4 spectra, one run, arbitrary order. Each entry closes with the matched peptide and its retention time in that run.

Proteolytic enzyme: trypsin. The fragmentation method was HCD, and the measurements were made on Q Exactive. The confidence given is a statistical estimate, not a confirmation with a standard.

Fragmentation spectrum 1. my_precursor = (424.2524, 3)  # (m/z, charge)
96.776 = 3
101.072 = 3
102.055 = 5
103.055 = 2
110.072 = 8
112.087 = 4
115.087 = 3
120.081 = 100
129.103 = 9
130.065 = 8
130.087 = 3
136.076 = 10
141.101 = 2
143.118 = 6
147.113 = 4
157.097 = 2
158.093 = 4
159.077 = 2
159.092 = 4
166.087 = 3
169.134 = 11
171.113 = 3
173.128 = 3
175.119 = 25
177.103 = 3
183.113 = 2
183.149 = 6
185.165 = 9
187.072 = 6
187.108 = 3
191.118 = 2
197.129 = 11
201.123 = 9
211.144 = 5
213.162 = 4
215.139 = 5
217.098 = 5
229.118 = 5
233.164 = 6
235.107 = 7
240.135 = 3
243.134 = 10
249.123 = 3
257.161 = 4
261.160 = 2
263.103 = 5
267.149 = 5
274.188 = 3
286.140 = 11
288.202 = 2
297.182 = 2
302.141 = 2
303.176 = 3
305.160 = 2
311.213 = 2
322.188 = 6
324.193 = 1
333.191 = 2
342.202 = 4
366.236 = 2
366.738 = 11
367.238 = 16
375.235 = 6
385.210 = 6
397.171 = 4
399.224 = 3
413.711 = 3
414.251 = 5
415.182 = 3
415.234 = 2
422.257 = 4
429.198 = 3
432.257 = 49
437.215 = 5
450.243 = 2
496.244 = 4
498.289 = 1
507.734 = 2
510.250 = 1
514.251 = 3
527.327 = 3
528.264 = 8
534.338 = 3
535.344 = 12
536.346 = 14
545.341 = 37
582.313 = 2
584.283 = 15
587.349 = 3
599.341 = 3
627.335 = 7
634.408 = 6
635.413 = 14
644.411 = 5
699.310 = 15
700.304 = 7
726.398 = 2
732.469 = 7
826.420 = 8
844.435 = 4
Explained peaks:
175.119: y(1)
274.188: y(2)
375.235: y(3)
432.257: y(4)
545.341: y(5)
644.411: y(6)
243.134: b(2)
342.202: b(3)
399.224: b(4)
528.264: b(5)
627.335: b(6)
726.398: b(7)
158.093: y(1)-NH3
257.161: y(2)-NH3
415.234: y(4)-NH3
527.327: y(5)-H2O
324.193: b(3)-H2O
215.139: a(2)
599.341: a(6)
286.140: internal EVG
385.210: internal VGEV
415.182: internal EVGE
102.055: imm. E
112.087: imm. R-NH3
Leading candidate: LEVGEVVLGTVR (confident)
Recorded at 170.6 min

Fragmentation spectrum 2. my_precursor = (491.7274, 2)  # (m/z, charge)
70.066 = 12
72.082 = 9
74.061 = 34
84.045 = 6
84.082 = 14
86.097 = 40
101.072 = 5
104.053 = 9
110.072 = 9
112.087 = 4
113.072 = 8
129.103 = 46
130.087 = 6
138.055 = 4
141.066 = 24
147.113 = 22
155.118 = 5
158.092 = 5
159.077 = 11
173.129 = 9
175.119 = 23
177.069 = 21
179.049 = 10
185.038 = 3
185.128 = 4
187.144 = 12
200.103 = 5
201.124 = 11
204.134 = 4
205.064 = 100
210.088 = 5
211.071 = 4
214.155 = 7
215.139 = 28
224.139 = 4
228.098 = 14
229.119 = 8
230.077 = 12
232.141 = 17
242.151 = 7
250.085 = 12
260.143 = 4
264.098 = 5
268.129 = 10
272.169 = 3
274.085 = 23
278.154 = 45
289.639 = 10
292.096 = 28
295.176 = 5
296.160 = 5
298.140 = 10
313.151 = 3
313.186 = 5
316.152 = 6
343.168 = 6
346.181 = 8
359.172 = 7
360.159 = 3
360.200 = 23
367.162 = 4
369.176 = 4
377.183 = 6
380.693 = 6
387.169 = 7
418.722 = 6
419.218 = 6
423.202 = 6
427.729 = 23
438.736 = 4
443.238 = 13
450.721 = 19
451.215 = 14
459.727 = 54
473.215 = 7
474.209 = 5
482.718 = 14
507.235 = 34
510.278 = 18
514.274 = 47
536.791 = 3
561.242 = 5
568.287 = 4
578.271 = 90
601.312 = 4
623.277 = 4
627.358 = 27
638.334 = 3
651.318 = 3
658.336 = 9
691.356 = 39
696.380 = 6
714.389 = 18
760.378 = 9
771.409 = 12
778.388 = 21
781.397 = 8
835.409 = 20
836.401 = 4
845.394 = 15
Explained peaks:
175.119: y(1)
232.141: y(2)
360.200: y(3)
507.235: y(4)
578.271: y(5)
289.639: y(5)^2
691.356: y(6)
346.181: y(6)^2
778.388: y(7)
835.409: y(8)
205.064: b(2)
292.096: b(3)
158.092: y(1)-NH3
343.168: y(3)-NH3
443.238: y(4)-CH4SO
514.274: y(5)-CH4SO
561.242: y(5)-NH3
627.358: y(6)-CH4SO
714.389: y(7)-CH4SO
760.378: y(7)-H2O
380.693: y(7)-H2O^2
771.409: y(8)-CH4SO
141.066: b(2)-CH4SO
228.098: b(3)-CH4SO
274.085: b(3)-H2O
387.169: b(4)-H2O
177.069: a(2)
264.098: a(3)
459.727: p-CH4SO^2
482.718: p-H2O^2
173.129: internal SI-CO
185.128: internal IA
201.124: internal SI
84.045: imm. Q-NH3
86.097: imm. L/I
101.072: imm. Q
104.053: imm. M
112.087: imm. R-NH3
Leading candidate: M(ox)GSIAM(ox)QGR (confident)
Recorded at 51.5 min

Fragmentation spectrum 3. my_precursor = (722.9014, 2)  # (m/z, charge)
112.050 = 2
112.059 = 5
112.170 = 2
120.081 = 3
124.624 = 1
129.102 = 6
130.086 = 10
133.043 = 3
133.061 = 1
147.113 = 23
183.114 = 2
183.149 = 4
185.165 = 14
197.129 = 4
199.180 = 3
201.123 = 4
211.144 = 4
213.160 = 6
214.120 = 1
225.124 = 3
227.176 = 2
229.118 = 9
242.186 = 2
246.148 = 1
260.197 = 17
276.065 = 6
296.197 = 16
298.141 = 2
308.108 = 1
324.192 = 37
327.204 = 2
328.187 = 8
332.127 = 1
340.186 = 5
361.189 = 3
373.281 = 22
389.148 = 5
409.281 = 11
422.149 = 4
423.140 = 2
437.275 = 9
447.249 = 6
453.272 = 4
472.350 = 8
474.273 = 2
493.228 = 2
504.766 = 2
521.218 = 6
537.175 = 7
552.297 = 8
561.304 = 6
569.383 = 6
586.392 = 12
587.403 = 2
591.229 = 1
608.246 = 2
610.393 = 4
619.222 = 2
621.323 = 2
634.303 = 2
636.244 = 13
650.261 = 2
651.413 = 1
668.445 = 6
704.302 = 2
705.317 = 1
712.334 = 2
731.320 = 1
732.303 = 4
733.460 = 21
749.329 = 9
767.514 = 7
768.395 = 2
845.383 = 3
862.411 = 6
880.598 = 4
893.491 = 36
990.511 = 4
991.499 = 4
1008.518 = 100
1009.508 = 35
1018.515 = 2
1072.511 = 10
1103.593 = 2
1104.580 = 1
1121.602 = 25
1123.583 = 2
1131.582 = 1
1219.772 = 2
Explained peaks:
147.113: y(1)
260.197: y(2)
373.281: y(3)
472.350: y(4)
586.392: y(5)
733.460: y(6)
893.491: y(7)
447.249: y(7)^2
1008.518: y(8)
504.766: y(8)^2
1121.602: y(9)
561.304: y(9)^2
225.124: b(2)
324.192: b(3)
437.275: b(4)
712.334: b(6)
1072.511: b(9)
129.102: y(1)-H2O
130.086: y(1)-NH3
242.186: y(2)-H2O
990.511: y(8)-H2O
991.499: y(8)-NH3
1103.593: y(9)-H2O
1104.580: y(9)-NH3
197.129: a(2)
296.197: a(3)
409.281: a(4)
185.165: internal LV-CO
199.180: internal LL-CO
201.123: internal ID-CO
213.160: internal LV
214.120: internal NV
227.176: internal LL
229.118: internal ID
276.065: internal DC(cam)
308.108: internal C(cam)F
327.204: internal NVL
328.187: internal VID
361.189: internal FNV
389.148: internal IDC(cam)
422.149: internal C(cam)FN
474.273: internal FNVL
521.218: internal C(cam)FNV
537.175: internal DC(cam)FN
120.081: imm. F
133.043: imm. C(cam)
Leading candidate: (pyro)-QLVIDC(cam)FNVLLK (confident)
Recorded at 229.8 min

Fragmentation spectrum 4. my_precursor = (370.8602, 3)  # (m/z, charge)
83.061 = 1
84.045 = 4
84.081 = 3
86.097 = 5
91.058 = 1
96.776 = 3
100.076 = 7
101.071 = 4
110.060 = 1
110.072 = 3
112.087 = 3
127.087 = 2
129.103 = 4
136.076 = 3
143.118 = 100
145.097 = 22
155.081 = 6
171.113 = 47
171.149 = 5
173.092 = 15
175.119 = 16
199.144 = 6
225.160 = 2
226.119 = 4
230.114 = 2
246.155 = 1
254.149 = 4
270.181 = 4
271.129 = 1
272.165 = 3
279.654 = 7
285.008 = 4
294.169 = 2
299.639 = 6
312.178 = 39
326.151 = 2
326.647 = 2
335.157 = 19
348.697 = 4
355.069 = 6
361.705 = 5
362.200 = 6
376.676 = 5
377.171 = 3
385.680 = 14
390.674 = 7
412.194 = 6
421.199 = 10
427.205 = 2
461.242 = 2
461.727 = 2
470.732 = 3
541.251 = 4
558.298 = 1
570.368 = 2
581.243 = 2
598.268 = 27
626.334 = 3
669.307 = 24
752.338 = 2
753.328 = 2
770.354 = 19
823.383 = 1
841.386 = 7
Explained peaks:
175.119: y(1)
312.178: y(2)
427.205: y(3)
541.251: y(4)
271.129: y(4)^2
598.268: y(5)
299.639: y(5)^2
669.307: y(6)
335.157: y(6)^2
770.354: y(7)
385.680: y(7)^2
841.386: y(8)
421.199: y(8)^2
470.732: y(9)^2
171.113: b(2)
270.181: b(3)
294.169: y(2)-H2O
581.243: y(5)-NH3
326.151: y(6)-H2O^2
326.647: y(6)-NH3^2
752.338: y(7)-H2O
753.328: y(7)-NH3
376.676: y(7)-H2O^2
377.171: y(7)-NH3^2
823.383: y(8)-H2O
412.194: y(8)-H2O^2
461.727: y(9)-H2O^2
143.118: a(2)
145.097: internal AT-CO
155.081: internal AT-H2O
171.149: internal VV-CO
173.092: internal AT
199.144: internal VV
230.114: internal TAG
110.072: imm. H
112.087: imm. R-NH3
Leading candidate: AVVATAGNDHR (confident)
Recorded at 49.7 min